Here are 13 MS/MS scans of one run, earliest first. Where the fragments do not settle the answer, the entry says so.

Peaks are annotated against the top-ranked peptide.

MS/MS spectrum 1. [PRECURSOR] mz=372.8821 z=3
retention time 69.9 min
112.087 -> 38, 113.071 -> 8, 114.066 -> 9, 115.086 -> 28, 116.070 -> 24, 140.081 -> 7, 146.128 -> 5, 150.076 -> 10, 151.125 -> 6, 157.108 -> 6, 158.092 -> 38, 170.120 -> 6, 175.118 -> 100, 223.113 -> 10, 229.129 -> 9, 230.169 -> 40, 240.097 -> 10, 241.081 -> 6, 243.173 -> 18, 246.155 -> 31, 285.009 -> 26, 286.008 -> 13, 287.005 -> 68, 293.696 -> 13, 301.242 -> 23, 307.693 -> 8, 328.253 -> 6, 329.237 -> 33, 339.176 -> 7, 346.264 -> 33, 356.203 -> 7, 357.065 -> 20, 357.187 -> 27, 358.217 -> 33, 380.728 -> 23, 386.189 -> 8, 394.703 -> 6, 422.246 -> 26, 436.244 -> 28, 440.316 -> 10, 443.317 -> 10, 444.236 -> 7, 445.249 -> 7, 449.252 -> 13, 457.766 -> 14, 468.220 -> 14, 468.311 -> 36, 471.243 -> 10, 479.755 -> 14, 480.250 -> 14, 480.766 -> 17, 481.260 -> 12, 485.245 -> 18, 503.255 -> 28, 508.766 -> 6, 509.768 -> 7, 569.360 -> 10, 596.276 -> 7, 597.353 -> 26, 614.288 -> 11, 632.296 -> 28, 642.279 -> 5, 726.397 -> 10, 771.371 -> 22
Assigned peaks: 112.087: imm. R-NH3; 157.108: y1-H2O; 158.092: y1-NH3; 175.118: y1; 229.129: y2-NH3; 230.169: tag ion; 243.173: b2++; 246.155: y2; 301.242: a1; 307.693: b3++; 329.237: b1; 356.203: y3-H2O; 357.187: y3-NH3; 386.189: y6-NH3++; 394.703: y6++; 436.244: b5++; 468.311: b2-NH3; 485.245: y4-H2O; 503.255: y4; 597.353: b3-NH3; 614.288: y5-H2O; 632.296: y5; 726.397: b4-NH3; 771.371: y6-NH3
ID: [+229.1629]-VREEQAR (highly likely)
Formula: C43[13C]4H82N15[15N]O15; Monoisotopic mass: 1115.6250 Da; Precursor error: -0.5 ppm; Share of listed intensity explained: 51%; Bonds covered: 5 of 6; From protein: Tektin (CHLREDRAFT_24358, A8J8F6); Residues: 308-314; Protein's organism: Chlamydomonas reinhardtii

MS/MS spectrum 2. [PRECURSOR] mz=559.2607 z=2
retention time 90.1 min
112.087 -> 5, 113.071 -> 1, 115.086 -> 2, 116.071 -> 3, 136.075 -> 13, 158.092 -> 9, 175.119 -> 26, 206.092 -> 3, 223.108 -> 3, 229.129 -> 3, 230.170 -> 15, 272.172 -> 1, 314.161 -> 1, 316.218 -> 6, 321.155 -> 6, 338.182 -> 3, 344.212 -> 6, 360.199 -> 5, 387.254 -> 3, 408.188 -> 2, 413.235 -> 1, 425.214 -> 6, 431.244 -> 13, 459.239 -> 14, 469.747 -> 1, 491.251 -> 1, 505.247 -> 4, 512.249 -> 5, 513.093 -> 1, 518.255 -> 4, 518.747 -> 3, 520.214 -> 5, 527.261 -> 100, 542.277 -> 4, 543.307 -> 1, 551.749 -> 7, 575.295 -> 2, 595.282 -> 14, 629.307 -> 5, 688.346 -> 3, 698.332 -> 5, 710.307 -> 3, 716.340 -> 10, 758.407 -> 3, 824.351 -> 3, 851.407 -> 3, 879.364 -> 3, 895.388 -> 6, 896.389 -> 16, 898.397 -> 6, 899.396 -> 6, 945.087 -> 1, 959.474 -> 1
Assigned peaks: 112.087: imm. R-NH3; 136.075: imm. Y; 158.092: y1-NH3; 175.119: y1; 230.170: tag ion; 316.218: a1; 321.155: y2-NH3; 338.182: y2; 344.212: b1; 408.188: y3-NH3; 425.214: y3; 431.244: a2; 459.239: b2; 512.249: y4; 527.261: precursor-CH4SO++; 542.277: b3-CH4SO; 595.282: y5-CH4SO; 629.307: b4-CH4SO; 710.307: y6-CH4SO; 716.340: b5-CH4SO
ID: [+229.1629]-NDM[+15.9949]SSYR (highly likely)
Formula: C42[13C]4H73N12[15N]O17S; Monoisotopic mass: 1116.5073 Da; Precursor error: -0.4 ppm; Share of listed intensity explained: 70%; Bonds covered: 6 of 6; From protein: Heterokaryon incompatibility domain-containing protein (CHLRE_08g358564v5, A0A2K3DGA6); Residues: 182-188; Protein's organism: Chlamydomonas reinhardtii

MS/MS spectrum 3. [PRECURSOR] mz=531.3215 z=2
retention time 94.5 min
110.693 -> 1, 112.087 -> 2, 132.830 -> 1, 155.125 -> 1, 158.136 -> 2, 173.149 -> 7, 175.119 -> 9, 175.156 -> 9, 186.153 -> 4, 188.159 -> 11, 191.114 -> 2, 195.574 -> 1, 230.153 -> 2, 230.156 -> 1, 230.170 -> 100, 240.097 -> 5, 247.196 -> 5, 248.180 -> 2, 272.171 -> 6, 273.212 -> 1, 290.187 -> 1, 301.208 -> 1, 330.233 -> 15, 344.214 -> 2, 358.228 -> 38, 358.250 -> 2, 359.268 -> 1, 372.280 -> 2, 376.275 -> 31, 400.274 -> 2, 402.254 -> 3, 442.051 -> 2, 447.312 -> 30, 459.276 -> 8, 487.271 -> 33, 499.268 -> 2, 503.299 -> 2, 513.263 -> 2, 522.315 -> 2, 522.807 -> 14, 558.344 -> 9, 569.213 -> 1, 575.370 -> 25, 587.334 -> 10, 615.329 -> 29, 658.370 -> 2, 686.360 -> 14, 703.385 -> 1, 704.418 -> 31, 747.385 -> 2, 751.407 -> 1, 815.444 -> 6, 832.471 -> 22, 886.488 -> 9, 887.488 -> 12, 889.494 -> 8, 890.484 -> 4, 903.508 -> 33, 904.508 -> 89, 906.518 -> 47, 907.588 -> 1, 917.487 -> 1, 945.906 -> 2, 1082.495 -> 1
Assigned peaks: no ion series assigned
ID: unidentified

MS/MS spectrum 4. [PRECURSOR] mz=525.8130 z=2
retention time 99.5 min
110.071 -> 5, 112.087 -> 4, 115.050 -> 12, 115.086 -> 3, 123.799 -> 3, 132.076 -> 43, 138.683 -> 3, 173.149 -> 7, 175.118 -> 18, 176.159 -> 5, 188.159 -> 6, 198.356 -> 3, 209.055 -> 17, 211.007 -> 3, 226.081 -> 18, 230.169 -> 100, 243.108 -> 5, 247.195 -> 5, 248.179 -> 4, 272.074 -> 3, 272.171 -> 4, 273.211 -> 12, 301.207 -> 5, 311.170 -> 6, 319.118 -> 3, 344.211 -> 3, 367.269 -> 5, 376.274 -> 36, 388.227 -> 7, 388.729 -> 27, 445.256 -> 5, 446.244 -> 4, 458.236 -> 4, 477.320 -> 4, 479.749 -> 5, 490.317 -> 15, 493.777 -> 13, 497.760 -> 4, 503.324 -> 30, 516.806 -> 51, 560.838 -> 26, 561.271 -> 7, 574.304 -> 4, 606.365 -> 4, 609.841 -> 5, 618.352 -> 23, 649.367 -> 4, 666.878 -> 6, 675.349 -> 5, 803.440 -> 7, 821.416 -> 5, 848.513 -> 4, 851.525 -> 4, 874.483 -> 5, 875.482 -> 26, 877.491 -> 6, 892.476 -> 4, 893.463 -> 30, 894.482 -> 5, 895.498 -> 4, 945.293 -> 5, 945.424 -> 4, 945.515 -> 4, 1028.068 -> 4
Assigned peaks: no ion series assigned
ID: not identified

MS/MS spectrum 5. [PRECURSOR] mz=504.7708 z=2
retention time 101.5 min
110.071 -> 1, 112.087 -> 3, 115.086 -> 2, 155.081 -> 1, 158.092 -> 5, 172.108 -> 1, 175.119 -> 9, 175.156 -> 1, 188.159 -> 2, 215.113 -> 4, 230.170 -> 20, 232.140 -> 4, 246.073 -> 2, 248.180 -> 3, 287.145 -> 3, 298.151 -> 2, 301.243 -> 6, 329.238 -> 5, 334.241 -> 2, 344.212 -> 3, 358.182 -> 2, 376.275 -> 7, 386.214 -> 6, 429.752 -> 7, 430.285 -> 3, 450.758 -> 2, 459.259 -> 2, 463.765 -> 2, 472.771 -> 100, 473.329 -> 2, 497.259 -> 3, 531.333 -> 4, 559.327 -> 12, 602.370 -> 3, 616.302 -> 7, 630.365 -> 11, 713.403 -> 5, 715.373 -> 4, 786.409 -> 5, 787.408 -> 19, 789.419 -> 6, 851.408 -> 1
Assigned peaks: 112.087: imm. R-NH3; 158.092: y1-NH3; 175.119: y1; 215.113: y2-NH3; 230.170: tag ion; 232.140: y2; 301.243: a1; 329.238: b1; 386.214: y4-CH4SO; 430.285: b2; 472.771: precursor-CH4SO++; 531.333: a3; 559.327: b3; 602.370: a4; 616.302: y6-CH4SO; 630.365: b4; 713.403: b5-CH4SO
ID: [+229.1629]-VTEAM[+15.9949]GR (highly likely)
Formula: C38[13C]4H74N11[15N]O14S; Monoisotopic mass: 1007.5273 Da; Precursor error: -0.2 ppm; Share of listed intensity explained: 71%; Bonds covered: 6 of 6; From protein: Uncharacterized protein (CHLRE_06g305400v5, A0A2K3DRA4); Residues: 677-683; Protein's organism: Chlamydomonas reinhardtii

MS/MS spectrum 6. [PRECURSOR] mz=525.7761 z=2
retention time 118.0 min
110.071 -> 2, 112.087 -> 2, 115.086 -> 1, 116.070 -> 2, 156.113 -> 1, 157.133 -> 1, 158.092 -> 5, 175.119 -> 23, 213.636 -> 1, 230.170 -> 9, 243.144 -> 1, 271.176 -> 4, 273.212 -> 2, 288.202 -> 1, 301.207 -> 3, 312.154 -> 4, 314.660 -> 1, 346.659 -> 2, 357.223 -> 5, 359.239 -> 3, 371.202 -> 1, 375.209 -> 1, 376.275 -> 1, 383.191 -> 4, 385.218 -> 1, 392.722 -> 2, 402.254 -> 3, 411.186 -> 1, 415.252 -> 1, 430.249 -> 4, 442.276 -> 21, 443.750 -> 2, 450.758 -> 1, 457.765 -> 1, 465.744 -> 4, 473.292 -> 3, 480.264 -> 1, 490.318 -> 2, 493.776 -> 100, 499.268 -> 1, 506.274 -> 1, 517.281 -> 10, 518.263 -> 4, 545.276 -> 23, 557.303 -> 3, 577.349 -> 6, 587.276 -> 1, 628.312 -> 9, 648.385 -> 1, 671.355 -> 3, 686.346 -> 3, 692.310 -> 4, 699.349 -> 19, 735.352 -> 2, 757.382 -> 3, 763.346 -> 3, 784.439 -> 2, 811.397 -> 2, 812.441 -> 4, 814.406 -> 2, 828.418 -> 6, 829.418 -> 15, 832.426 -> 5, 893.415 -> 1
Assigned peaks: 112.087: imm. R-NH3; 158.092: y1-NH3; 175.119: y1; 230.170: tag ion; 271.176: y2-NH3; 273.212: a1; 288.202: y2; 301.207: b1; 359.239: y3; 402.254: a2; 430.249: b2; 442.276: y4-CH4SO; 493.776: precursor-CH4SO++; 506.274: y4; 517.281: a3; 545.276: b3; 557.303: y5-CH4SO; 628.312: b4-CH4SO; 686.346: y6-CH4SO; 692.310: b4; 699.349: b5-CH4SO; 735.352: a5; 763.346: b5
ID: [+229.1629]-AEDM[+15.9949]AIR (highly likely)
Formula: C40[13C]4H76N11[15N]O15S; Monoisotopic mass: 1049.5378 Da; Precursor error: -0.2 ppm; Share of listed intensity explained: 70%; Bonds covered: 6 of 6; From protein: Uncharacterized protein (CHLRE_11g482001v5, A0A2K3D8S7); Residues: 276-282; Protein's organism: Chlamydomonas reinhardtii

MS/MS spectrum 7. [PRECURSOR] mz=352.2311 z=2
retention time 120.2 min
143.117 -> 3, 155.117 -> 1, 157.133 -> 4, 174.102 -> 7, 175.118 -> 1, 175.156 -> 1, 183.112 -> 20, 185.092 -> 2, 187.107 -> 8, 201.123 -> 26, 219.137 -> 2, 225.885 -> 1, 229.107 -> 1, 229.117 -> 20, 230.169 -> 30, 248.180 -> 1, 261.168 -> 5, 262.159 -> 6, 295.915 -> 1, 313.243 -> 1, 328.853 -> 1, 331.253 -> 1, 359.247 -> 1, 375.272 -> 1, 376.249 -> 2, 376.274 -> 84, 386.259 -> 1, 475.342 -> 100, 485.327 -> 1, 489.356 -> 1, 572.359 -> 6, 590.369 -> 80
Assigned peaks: no ion series assigned
ID: none found

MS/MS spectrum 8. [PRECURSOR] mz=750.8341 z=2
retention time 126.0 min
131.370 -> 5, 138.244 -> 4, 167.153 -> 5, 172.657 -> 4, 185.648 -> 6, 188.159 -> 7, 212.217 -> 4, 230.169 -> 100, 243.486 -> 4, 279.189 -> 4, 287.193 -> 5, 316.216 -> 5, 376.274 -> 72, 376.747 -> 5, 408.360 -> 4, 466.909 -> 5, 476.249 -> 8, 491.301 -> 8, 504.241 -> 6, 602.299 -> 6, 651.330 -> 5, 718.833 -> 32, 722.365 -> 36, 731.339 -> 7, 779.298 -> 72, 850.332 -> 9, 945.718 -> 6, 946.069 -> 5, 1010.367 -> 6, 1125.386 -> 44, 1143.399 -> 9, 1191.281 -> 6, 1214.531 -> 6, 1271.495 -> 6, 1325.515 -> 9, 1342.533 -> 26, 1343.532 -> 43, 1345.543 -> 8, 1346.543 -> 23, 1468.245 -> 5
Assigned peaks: 230.169: tag ion; 287.193: b1; 316.216: a2; 376.274: y1; 476.249: a3; 491.301: y2; 504.241: b3; 651.330: y3; 722.365: y4; 779.298: b5; 850.332: b6; 1010.367: b7; 1125.386: b8
ID: [+229.1629]-GGC[+57.0215]C[+57.0215]DAC[+57.0215]DK[+229.1629] (highly likely)
Formula: C52[13C]8H99N15[15N]2O21S3; Monoisotopic mass: 1499.6573 Da; Precursor error: -2.4 ppm; Share of listed intensity explained: 60%; Bonds covered: 6 of 8; From protein: Uncharacterized protein (CHLRE_08g358561v5, A0A2K3DGA2); Residues: 183-191; Protein's organism: Chlamydomonas reinhardtii

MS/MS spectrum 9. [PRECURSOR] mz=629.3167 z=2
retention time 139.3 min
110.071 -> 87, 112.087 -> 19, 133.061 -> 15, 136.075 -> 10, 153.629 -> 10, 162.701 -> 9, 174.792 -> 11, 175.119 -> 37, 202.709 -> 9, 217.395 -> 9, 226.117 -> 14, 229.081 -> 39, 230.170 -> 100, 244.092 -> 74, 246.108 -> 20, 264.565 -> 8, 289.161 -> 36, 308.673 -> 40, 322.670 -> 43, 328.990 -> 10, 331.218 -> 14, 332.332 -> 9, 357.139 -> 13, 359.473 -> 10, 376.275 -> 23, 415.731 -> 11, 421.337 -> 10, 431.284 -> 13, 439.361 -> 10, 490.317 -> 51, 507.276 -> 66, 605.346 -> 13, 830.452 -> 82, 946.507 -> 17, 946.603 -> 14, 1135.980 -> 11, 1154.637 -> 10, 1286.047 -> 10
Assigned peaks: 229.081: b2; 230.170: tag ion; 357.139: b3; 376.275: y1; 415.731: y5++; 490.317: y2; 605.346: y3; 830.452: y5
ID: [+42.0106]-ADQAPQDNK[+229.1629] (highly likely)
Formula: C49[13C]4H85N14[15N]O20; Monoisotopic mass: 1256.6200 Da; Precursor error: -0.9 ppm; Share of listed intensity explained: 34%; Bonds covered: 6 of 8; From protein: Negatively light-regulated protein (CHLRE_06g307200v5, A8IMV0); Residues: 2-10; Protein's organism: Chlamydomonas reinhardtii

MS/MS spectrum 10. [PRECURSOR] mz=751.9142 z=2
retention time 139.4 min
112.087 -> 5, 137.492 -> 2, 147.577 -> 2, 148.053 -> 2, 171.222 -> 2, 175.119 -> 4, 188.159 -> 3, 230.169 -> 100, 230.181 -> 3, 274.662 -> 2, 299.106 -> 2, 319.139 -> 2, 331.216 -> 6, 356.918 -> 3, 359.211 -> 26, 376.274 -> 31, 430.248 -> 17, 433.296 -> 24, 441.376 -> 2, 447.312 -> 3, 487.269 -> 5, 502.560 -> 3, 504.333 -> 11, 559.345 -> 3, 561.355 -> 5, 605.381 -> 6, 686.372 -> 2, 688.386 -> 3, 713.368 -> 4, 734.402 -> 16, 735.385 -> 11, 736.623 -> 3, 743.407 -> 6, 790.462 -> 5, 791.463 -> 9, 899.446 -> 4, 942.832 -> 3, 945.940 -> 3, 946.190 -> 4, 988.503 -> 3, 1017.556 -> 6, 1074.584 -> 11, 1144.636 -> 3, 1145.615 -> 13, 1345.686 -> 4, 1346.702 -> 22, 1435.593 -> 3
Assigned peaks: 230.169: tag ion; 331.216: a1; 359.211: b1; 376.274: y1; 430.248: b2; 447.312: y2; 487.269: b3; 504.333: y3; 605.381: y4; 713.368: b5; 743.407: precursor-NH3++; 790.462: y6
ID: [+229.1629]-EAGPEGQTGAK[+229.1629] (almost certain)
Formula: C58[13C]8H109N15[15N]2O22; Monoisotopic mass: 1501.8142 Da; Precursor error: -0.2 ppm; Share of listed intensity explained: 53%; Bonds covered: 8 of 10; From protein: Kinesin motor domain-containing protein (CHLRE_10g424300v5, A0A2K3D9E0); Residues: 305-315; Protein's organism: Chlamydomonas reinhardtii

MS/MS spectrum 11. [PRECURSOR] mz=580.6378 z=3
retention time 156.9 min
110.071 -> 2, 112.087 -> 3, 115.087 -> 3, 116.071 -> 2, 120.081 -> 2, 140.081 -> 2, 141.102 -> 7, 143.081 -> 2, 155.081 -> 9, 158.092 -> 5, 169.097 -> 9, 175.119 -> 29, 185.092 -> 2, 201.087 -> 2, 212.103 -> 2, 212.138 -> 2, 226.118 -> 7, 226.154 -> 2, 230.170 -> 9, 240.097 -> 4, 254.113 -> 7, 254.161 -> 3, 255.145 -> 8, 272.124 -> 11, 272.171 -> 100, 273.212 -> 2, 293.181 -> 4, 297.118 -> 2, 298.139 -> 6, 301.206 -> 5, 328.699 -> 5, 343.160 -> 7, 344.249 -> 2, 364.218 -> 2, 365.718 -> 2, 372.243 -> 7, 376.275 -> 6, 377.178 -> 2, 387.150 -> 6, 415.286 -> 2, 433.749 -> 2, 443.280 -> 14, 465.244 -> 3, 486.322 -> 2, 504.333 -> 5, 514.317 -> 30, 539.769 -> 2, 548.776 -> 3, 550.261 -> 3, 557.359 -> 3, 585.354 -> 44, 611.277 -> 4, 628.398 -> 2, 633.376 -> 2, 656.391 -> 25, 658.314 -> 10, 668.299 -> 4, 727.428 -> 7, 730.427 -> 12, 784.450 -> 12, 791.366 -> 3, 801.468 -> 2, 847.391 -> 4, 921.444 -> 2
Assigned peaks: 112.087: imm. R-NH3; 115.087: int. AA-CO; 141.102: int. PA-CO; 143.081: int. AA; 155.081: int. GP; 158.092: y1-NH3; 169.097: int. PA; 175.119: y1; 185.092: int. PS; 201.087: int. AE; 226.118: int. AGP; 230.170: tag ion; 254.113: int. PSS-H2O; 254.161: y2-H2O; 255.145: y2-NH3; 272.124: int. PSS; 272.171: y2; 273.212: a1; 298.139: int. PAE; 301.206: b1; 344.249: a2; 372.243: b2; 387.150: int. PSSD; 415.286: a3; 443.280: b3; 486.322: a4; 514.317: b4; 557.359: a5; 585.354: b5; 628.398: a6; 656.391: b6; 658.314: y6; 727.428: b7; 784.450: b8
ID: [+229.1629]-AAAAAAAGPAEPSSDPR isolated at M+1 (highly likely)
Formula: C70[13C]4H120N21[15N]O26; Monoisotopic mass: 1737.8849 Da; Share of listed intensity explained: 80%; Bonds covered: 11 of 16

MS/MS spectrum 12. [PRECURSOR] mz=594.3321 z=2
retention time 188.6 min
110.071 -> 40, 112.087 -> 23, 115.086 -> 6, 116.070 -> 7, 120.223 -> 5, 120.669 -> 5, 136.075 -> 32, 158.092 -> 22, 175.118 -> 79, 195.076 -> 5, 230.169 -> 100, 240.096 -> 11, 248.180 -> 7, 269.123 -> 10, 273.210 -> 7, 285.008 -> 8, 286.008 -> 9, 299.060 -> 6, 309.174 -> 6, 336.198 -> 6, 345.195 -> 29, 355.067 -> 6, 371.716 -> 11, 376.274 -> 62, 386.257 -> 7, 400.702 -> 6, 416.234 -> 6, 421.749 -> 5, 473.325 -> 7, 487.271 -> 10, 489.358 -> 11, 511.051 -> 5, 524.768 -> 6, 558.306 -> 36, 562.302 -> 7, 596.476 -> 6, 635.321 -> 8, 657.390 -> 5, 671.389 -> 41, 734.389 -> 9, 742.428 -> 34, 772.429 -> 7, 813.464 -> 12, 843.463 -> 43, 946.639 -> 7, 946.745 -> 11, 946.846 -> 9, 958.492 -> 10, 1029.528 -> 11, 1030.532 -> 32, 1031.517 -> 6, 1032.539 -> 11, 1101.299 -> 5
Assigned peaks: 112.087: imm. R-NH3; 158.092: y1-NH3; 175.118: y1; 230.169: tag ion; 345.195: b1; 416.234: b2; 487.271: b3; 558.306: b4; 671.389: b5; 742.428: b6; 772.429: y8; 813.464: b7; 843.463: y9
ID: [+229.1629]-DAAALAAAER (almost certain)
Formula: C47[13C]4H87N14[15N]O17; Monoisotopic mass: 1186.6509 Da; Precursor error: -1.0 ppm; Share of listed intensity explained: 50%; Bonds covered: 8 of 9; From protein: Uncharacterized protein (CHLRE_03g168500v5, A0A2K3DWW6); Residues: 98-107; Protein's organism: Chlamydomonas reinhardtii

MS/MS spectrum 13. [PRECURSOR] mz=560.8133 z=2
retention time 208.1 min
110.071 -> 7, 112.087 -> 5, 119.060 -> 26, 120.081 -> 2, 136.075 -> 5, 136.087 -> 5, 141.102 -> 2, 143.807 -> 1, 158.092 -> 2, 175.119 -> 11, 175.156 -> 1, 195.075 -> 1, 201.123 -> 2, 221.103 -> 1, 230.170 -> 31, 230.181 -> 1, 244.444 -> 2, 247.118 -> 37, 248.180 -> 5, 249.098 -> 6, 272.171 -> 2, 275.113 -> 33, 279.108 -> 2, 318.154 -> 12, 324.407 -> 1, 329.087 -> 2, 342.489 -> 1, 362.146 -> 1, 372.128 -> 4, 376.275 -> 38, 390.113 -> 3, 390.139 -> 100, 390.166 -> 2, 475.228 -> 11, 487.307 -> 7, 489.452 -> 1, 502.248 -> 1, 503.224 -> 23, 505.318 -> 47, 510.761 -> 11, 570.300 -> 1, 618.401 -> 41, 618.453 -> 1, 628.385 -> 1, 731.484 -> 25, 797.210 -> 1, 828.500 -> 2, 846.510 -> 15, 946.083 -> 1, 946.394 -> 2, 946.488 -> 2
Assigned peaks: no ion series assigned
ID: no reliable match

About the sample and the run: Organism of origin: Chlamydomonas reinhardtii. Sample conditions: method: TMT 6-plex, Q Exactive Plus. Peptides were generated by digestion with trypsin. Fragmentation technique: HCD.